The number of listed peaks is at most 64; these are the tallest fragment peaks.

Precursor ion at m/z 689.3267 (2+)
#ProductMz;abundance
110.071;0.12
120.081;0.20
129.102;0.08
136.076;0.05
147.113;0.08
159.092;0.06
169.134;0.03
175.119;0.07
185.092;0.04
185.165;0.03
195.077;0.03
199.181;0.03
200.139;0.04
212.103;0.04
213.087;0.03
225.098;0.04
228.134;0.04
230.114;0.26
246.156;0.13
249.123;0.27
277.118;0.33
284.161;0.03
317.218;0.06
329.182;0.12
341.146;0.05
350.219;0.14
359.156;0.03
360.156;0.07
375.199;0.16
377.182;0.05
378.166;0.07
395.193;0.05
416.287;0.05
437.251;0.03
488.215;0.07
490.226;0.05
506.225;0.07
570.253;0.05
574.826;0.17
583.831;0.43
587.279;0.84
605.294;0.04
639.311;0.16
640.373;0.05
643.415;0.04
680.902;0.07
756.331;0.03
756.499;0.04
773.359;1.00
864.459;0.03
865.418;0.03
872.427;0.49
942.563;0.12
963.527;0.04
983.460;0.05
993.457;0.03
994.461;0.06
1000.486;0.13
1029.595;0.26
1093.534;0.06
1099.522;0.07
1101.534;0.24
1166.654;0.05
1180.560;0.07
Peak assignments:
m/z 120.08: F immonium
m/z 159.09: W immonium
m/z 175.12: y(1)
m/z 185.09: int(PD-CO)
m/z 200.14: int(QV-CO)
m/z 212.10: int(TQ-H2O)
m/z 213.09: int(PD)
m/z 228.13: int(QV)
m/z 230.11: int(TQ)
m/z 246.16: y(2)
m/z 249.12: a(2)
m/z 277.12: b(2)
m/z 329.18: int(TQV)
m/z 341.15: int(ETQ-H2O)
m/z 359.16: int(ETQ)
m/z 360.16: b(3)-H2O
m/z 375.20: y(3)
m/z 378.17: b(3)
m/z 488.22: b(4)-H2O
m/z 490.23: y(4)
m/z 506.23: b(4)
m/z 570.25: y(5)-NH3
m/z 587.28: y(5)
m/z 605.29: b(5)
m/z 756.33: y(6)-NH3
m/z 773.36: y(6)
m/z 872.43: y(7)
m/z 983.46: y(8)-NH3
m/z 1000.49: y(8)
m/z 1101.53: y(9)
Best candidate: FETQVWPDEAR (confidence 0.99)
Modified residues: none
Molecular formula: C62H88N16O20
Calculated monoisotopic mass: 1376.6361 Da
Share of listed intensity explained: 65%
Backbone bonds with an ion: 9 of 10
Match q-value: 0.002
Measured neutral mass: 1376.639 Da
Order taken from the database: F1-E2

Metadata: Species in the dataset: Sulfurospirillum multivorans and Sulfurospirillum cavolei NBRC 109482. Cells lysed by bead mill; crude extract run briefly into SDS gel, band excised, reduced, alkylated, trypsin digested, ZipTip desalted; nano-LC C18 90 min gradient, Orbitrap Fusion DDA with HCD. Recorded for this sample: material: cells; extract: crude extract, short SDS gel cleanup. Digestion: trypsin. The instrument was Orbitrap Fusion, and the fragmentation method was HCD.